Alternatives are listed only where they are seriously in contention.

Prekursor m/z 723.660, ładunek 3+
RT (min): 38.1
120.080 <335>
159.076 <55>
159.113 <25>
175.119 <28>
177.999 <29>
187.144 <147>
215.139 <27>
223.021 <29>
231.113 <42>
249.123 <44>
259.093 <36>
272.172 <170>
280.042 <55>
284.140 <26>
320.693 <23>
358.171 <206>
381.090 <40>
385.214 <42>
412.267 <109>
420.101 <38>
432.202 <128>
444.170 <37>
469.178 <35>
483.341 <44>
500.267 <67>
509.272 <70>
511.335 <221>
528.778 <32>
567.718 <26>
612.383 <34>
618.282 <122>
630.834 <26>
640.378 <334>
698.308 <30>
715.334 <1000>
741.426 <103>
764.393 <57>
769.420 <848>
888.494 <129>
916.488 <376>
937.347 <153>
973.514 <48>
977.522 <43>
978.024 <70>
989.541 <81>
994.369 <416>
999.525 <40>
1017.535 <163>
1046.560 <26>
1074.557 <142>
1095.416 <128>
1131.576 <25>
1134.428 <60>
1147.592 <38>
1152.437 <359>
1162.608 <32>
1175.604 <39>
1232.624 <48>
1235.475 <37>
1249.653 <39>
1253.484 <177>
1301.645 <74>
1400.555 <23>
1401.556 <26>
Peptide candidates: {"RGVVVEEFTGTGC(cys)PWC(cam)PR": 0.90}
Elemental formula: C92H141N27O28S3
Monoisotopic mass: 2167.9601 Da
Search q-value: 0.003
Residues the ladder does not order: R1-V4
Peak labels: 175.119 y1 | 272.172 y2 | 432.202 y3 | 618.282 y4 | 715.334 y5 | 358.171 y5²⁺ | 937.347 y6 | 469.178 y6²⁺ | 994.369 y7 | 1095.416 y8 | 1152.437 y9 | 1253.484 y10 | 1400.555 y11 | 412.267 b4 | 511.335 b5 | 640.378 b6 | 320.693 b6²⁺ | 769.420 b7 | 385.214 b7²⁺ | 916.488 b8 | 1017.535 b9 | 509.272 b9²⁺ | 1074.557 b10 | 1175.604 b11 | 1232.624 b12 | 698.308 y5-NH3 | 1134.428 y9-H2O | 567.718 y9-H2O²⁺ | 1235.475 y10-H2O | 999.525 b9-H2O | 500.267 b9-H2O²⁺ | 528.778 b10-H2O²⁺ | 483.341 a5 | 612.383 a6 | 741.426 a7 | 888.494 a8 | 989.541 a9 | 1046.560 a10 | 159.076 internal TG | 231.113 internal FT-H2O | 249.123 internal FT | 259.093 internal EE | 280.042 internal GC(cys) | 284.140 internal PW | 381.090 internal TGC(cys) | 444.170 internal PWC(cam) | 120.080 immonium F | 1401.556 y11 isotope

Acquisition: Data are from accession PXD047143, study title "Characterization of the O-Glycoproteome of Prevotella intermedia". Material from Prevotella intermedia ATCC 25611 = DSM 20706 was analysed. Conditions of this sample: strain: ATCC 25611. The digesting enzyme was trypsin. Spectra were acquired on Orbitrap Fusion Lumos.